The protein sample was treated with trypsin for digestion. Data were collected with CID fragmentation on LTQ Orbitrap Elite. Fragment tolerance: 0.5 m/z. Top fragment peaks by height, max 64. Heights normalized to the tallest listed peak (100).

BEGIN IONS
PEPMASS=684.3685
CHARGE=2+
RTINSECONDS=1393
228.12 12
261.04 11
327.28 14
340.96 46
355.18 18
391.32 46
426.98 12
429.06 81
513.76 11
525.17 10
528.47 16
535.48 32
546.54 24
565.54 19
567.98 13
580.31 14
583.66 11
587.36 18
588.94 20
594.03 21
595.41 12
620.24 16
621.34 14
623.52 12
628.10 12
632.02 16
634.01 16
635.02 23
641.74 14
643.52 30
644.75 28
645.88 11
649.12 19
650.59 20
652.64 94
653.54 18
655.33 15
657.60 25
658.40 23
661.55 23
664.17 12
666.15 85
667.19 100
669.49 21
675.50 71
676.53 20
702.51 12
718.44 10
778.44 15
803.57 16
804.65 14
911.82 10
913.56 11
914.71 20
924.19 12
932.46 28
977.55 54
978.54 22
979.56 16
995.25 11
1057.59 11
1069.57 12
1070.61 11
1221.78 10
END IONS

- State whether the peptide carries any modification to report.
  Negative.

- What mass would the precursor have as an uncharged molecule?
  It comes to 1366.722 Da, via (m/z − 1.00728) × 2.

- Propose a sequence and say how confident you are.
  LNAHETANKLEK
Estimated confidence: 99%

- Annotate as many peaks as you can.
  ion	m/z
b2	228.12
y9²⁺	535.48
y11²⁺	628.10
b6	666.15
parent-H2O²⁺	675.50
y6	702.51
y7	803.57
y8	932.46
y9	1069.57
b11	1221.78

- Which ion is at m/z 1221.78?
  m/z 1221.78 represents b11, namely the first 11 residues (LNAHETANKLE), charge 1+.